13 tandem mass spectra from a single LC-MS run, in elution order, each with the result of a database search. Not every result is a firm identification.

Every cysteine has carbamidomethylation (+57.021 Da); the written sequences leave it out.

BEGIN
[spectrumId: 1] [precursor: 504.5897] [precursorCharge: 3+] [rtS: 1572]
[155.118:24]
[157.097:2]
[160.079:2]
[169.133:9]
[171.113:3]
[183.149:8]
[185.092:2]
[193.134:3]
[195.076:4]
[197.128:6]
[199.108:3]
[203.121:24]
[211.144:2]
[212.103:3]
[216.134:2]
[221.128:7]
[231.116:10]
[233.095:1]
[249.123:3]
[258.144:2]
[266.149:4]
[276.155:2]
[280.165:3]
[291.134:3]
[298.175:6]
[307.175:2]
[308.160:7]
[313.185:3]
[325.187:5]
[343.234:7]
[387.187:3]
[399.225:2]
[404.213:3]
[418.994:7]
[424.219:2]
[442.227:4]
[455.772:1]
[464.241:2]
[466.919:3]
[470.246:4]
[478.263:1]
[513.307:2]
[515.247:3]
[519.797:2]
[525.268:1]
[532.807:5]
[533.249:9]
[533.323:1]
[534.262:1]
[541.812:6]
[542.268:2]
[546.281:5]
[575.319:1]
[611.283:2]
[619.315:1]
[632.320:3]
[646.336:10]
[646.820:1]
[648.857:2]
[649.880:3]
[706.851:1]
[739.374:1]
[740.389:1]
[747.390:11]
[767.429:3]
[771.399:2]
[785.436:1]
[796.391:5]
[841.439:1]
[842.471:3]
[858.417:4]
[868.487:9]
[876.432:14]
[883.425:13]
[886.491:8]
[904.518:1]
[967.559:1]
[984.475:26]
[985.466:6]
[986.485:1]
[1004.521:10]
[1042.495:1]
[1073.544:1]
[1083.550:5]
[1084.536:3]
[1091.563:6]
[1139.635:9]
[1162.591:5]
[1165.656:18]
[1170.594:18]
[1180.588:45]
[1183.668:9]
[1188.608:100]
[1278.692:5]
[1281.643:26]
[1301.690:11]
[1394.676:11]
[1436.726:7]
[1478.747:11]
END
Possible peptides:
#1 VMTPVTSGKTS[Phospho]PVK (prob. 85%)
#2 VMTPVTSGKT[Phospho]SPVK (prob. 15%)
Positional isomers that this scan does not fully resolve.
Chemical formula: C62H111N16O23PS
Calculated monoisotopic mass: 1510.7466 Da
Precursor mass error: +0.4 ppm
Share of listed intensity explained: 33%
Assigned peaks for the leading candidate: a2 at 203.121, b2 at 231.116, int TPV-H2O at 280.165, int TPV at 298.175, y3 at 343.234, int TPVT at 399.225, int PVTSG at 442.227, y5-H3PO4 at 513.307, y11-H3PO4++ at 541.812, y10++ at 542.268, y5 at 611.283, y12-H2O++ at 632.320, y13++ at 706.851, y6 at 739.374, y7 at 796.391, y8 at 883.425, y9-H3PO4 at 886.491, y9 at 984.475, y10 at 1083.550, y11-H2O at 1162.591, y11 at 1180.588, y12-H3PO4 at 1183.668, y12 at 1281.643, y13-H2O at 1394.676

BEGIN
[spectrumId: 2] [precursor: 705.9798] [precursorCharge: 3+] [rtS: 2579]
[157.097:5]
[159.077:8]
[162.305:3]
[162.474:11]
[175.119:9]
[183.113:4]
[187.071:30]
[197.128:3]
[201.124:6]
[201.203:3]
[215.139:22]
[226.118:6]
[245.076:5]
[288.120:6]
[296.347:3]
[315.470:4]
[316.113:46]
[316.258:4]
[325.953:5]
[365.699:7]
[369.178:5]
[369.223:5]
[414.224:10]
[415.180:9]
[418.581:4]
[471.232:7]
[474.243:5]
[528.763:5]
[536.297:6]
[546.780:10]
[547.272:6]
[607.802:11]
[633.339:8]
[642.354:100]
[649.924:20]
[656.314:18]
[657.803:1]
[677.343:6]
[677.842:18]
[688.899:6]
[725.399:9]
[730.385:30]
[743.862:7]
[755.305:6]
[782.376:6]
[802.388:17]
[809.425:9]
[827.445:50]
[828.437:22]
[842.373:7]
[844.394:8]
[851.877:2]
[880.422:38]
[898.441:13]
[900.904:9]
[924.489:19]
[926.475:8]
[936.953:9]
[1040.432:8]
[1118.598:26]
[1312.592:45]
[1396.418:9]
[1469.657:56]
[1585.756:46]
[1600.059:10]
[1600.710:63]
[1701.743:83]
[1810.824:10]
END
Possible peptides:
#1 ADEVTMSESNKTT[Phospho]PQLER (prob. 80%)
Assigned peaks: a2 at 159.077, y1 at 175.119, int VT-H2O at 183.113, b2 at 187.071, int VT at 201.124, int PQ at 226.118, int DE at 245.076, a3 at 288.120, b3 at 316.113, b4 at 415.180, y5 at 642.354, y14-H3PO4++ at 802.388, y14-H2O++ at 842.373, y15++ at 900.904, y12 at 1469.657, y13 at 1600.710, y14 at 1701.743

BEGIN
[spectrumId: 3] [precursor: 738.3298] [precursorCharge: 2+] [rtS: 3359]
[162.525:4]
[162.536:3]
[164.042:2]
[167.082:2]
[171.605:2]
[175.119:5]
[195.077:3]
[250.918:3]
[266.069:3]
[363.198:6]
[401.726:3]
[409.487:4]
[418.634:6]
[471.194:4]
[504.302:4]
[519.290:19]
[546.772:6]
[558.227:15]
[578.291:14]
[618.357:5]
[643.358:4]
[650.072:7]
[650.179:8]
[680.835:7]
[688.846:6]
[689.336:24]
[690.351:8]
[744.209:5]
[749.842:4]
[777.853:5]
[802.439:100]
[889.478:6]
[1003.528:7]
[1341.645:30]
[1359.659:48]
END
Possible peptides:
#1 FGTS[Phospho]GGSPSVGVTSR (prob. 65%)
#2 FGT[Phospho]SGGSPSVGVTSR (prob. 30%)
Positional isomers that this scan does not fully resolve.
Assigned peaks for the leading candidate: y1 at 175.119, y3 at 363.198, y8++ at 401.726, y5 at 519.290, y6 at 618.357, parent-H3PO4++ at 689.336, y8 at 802.439, y9 at 889.478, y11 at 1003.528

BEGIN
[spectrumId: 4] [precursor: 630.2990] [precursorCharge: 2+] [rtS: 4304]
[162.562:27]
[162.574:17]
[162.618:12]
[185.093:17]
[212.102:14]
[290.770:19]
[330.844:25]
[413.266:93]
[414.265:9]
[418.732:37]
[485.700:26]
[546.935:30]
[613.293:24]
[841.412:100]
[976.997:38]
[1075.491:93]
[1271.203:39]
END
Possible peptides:
#1 SPSFLDRYTSS (prob. 90%)
Chemical formula: C55H82N14O20
Calculated monoisotopic mass: 1258.5830 Da
Precursor mass error: +0.4 ppm
Share of listed intensity explained: 38%
Assigned peaks: b2 at 185.093, y5 at 613.293, y7 at 841.412, y9 at 1075.491

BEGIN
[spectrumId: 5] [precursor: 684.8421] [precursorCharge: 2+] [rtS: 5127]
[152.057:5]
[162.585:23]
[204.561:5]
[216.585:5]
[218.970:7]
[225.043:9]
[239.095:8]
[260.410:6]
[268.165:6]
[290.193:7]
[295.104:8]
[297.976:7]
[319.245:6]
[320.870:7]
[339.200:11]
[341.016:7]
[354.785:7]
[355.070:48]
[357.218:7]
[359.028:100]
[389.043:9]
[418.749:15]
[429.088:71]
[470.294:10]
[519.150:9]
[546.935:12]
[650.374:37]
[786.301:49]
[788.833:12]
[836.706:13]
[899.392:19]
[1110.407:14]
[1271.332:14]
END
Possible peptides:
#1 AITALLGGSSSS[Phospho]PK (prob. 30%)
#2 AITALLGGSSS[Phospho]SPK (prob. 10%)
#3 AITALLGGSS[Phospho]SSPK (prob. 10%)
#4 AITALLGGS[Phospho]SSSPK (prob. 10%)
Positional isomers that this scan does not fully resolve.
Assigned peaks for the leading candidate: b3-H2O at 268.165, b4-H2O at 339.200, b4 at 357.218, b5 at 470.294, y8 at 786.301, y9 at 899.392

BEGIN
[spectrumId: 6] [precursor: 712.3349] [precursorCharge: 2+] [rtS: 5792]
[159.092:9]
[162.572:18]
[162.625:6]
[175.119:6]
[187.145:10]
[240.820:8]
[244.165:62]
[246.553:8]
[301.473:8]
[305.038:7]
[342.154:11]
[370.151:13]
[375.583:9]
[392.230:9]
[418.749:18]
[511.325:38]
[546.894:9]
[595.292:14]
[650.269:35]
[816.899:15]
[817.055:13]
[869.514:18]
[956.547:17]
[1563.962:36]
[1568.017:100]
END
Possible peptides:
#1 NS[Phospho]WSSSALPAVPK (prob. 90%)
Chemical formula: C60H95N16O22P
Calculated monoisotopic mass: 1422.6544 Da
Precursor mass error: +0.6 ppm
Share of listed intensity explained: 32%
Assigned peaks: W immonium at 159.092, y2 at 244.165, b3-H3PO4 at 370.151, y5 at 511.325, y9 at 869.514, y10 at 956.547

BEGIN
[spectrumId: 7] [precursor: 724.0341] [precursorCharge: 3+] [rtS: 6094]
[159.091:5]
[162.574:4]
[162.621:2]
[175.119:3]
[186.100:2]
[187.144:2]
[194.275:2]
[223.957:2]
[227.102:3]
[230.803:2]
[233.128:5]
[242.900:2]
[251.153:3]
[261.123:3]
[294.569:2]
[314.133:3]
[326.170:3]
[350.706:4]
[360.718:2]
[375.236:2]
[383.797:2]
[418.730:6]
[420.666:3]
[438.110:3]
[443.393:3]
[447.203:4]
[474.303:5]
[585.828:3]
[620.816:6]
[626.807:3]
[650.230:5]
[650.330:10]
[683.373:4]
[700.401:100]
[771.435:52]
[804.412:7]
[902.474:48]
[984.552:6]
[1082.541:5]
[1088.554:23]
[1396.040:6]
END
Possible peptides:
#1 RKSLVGT[Phospho]PYWMAPEVISR (prob. 50%)
#2 RKS[Phospho]LVGTPYWMAPEVISR (prob. 35%)
Positional isomers that this scan does not fully resolve.
Assigned peaks for the leading candidate: W immonium at 159.091, y1 at 175.119, int PE at 227.102, int PY-CO at 233.128, int PY at 261.123, int PEV at 326.170, y6++ at 350.706, y3 at 375.236, int PYW at 447.203, y4 at 474.303, b10-H3PO4++ at 585.828, y6-NH3 at 683.373, y6 at 700.401, y7 at 771.435, b7-H2O at 804.412, y8 at 902.474, b9-H3PO4 at 984.552, b9 at 1082.541, y9 at 1088.554

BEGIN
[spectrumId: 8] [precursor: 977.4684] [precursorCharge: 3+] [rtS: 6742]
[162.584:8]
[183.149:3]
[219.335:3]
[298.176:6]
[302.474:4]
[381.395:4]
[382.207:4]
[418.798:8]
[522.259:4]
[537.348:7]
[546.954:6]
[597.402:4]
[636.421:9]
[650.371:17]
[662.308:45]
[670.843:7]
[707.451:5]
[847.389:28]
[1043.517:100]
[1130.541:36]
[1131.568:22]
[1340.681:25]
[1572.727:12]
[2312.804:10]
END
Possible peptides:
#1 GRIPIVAQNSEEES[Phospho]PLSPVGQPMGMAR (prob. 65%)
#2 GRIPIVAQNS[Phospho]EEESPLSPVGQPMGMAR (prob. 25%)
Positional isomers that this scan does not fully resolve.
Assigned peaks for the leading candidate: int PLS at 298.176, int PVGQ at 382.207, y10++ at 522.259, b5 at 537.348, b6 at 636.421, y6 at 662.308, y13++ at 670.843, b7 at 707.451, y8 at 847.389, y10 at 1043.517, y11 at 1130.541, y13 at 1340.681

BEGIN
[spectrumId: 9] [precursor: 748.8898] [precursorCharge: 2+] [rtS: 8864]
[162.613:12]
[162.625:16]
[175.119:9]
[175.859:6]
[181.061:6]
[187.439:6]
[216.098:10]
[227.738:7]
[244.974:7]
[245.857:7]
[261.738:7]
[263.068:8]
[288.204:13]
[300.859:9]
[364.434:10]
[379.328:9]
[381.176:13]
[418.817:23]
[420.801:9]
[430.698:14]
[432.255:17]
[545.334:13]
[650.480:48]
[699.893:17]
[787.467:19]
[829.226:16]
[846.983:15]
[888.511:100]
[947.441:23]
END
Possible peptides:
#1 SQLS[Phospho]ITELIAVSR (prob. 95%)
Chemical formula: C61H110N17O24P
Calculated monoisotopic mass: 1495.7647 Da
Precursor mass error: +0.2 ppm
Share of listed intensity explained: 40%
Assigned peaks: y1 at 175.119, b2 at 216.098, y4 at 432.255, y5 at 545.334, parent-H3PO4++ at 699.893, y7 at 787.467, y8 at 888.511

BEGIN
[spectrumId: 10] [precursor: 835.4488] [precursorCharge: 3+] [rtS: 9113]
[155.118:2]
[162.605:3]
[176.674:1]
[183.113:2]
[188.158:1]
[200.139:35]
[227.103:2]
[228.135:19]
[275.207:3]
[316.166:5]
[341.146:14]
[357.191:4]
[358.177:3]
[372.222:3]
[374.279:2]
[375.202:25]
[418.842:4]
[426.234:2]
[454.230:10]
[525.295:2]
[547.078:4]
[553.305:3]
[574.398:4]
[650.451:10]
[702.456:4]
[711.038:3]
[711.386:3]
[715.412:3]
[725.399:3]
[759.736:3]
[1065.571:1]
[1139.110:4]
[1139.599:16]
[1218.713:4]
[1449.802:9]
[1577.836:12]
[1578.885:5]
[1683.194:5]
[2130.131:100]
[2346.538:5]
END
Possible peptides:
#1 NLFPENLVQACFQQIQTVVKK (prob. 90%)
Chemical formula: C113H182N30O32S
Calculated monoisotopic mass: 2503.3257 Da
Precursor mass error: -0.5 ppm
Share of listed intensity explained: 76%
Assigned peaks: a2 at 200.139, int PE at 227.103, b2 at 228.135, y2 at 275.207, int PEN at 341.146, b3-H2O at 357.191, b3-NH3 at 358.177, y3 at 374.279, b3 at 375.202, int PENL at 454.230, y5 at 574.398, y6 at 702.456, y12++ at 725.399, y19+++ at 759.736, y18++ at 1065.571, y19++ at 1139.110, y10 at 1218.713, y12 at 1449.802, y13 at 1577.836, y18 at 2130.131

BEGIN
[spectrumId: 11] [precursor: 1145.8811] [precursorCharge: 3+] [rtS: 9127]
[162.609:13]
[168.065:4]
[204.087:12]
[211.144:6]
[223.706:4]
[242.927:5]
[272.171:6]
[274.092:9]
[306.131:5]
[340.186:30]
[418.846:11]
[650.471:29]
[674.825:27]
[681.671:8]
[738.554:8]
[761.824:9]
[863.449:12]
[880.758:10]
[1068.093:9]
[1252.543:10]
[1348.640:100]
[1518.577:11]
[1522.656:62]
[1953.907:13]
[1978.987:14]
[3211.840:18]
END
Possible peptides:
#1 [Gln->pyro-Glu]-QES[Phospho]FTVERPTANVPLELIPCIDGPTAHQPR (prob. 25%)
#2 [Gln->pyro-Glu]-QESFT[Phospho]VERPTANVPLELIPCIDGPTAHQPR (prob. 20%)
#3 [Gln->pyro-Glu]-QESFTVERPT[Phospho]ANVPLELIPCIDGPTAHQPR (prob. 15%)
Positional isomers that this scan does not fully resolve.
Assigned peaks for the leading candidate: int PL at 211.144, y2 at 272.171, int PLE at 340.186, y12++ at 674.825, b13++ at 761.824, y8 at 863.449, y12 at 1348.640, b13 at 1522.656

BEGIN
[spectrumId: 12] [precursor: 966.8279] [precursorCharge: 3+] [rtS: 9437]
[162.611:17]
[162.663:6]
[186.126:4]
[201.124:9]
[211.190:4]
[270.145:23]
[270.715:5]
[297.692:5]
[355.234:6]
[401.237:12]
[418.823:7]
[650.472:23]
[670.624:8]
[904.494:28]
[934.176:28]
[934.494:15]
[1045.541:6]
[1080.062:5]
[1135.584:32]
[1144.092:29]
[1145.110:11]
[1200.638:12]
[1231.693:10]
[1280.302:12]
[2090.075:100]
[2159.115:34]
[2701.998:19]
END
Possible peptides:
#1 ISSLLQS[Phospho]PSFREELDVLIQEQMKK (prob. 90%)
Chemical formula: C124H209N32O43PS
Calculated monoisotopic mass: 2897.4610 Da
Precursor mass error: +0.3 ppm
Share of listed intensity explained: 64%
Assigned peaks: b2 at 201.124, b3-H2O at 270.145, int LLQ at 355.234, b4 at 401.237, y7 at 904.494, parent-H3PO4+++ at 934.176, y17++ at 1045.541, y18-H3PO4++ at 1080.062, y19-H3PO4++ at 1144.092, y20-H3PO4++ at 1200.638, y10 at 1231.693, y17 at 2090.075, y18-H3PO4 at 2159.115

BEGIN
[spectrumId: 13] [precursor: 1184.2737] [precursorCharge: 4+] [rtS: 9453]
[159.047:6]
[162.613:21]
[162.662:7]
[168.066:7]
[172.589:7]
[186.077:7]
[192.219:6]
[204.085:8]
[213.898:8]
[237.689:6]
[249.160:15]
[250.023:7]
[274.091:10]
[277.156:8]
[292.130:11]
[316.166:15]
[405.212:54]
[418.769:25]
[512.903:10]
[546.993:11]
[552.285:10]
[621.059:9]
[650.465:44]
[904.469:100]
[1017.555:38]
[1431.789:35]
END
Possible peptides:
#1 IYQFPDCDSDEDEDFKQQDQELKDS[Phospho]FPFAVIGSNTVVEAK (prob. 30%)
#2 IYQFPDCDS[Phospho]DEDEDFKQQDQELKDSFPFAVIGSNTVVEAK (prob. 25%)
Positional isomers that this scan does not fully resolve.
Assigned peaks for the leading candidate: a2 at 249.160, b2 at 277.156, int YQ at 292.130, int PFA at 316.166, b3 at 405.212, b4 at 552.285, y9 at 904.469, y10 at 1017.555, y14 at 1431.789

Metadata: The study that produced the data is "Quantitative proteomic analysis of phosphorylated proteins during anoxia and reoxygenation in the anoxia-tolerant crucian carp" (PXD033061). The sample was prepared from Carassius carassius. The sample: material: brain; extract: phosphopeptides (TiO2 enrichment). Enzymatic digestion was performed using trypsin. Recorded on Q Exactive.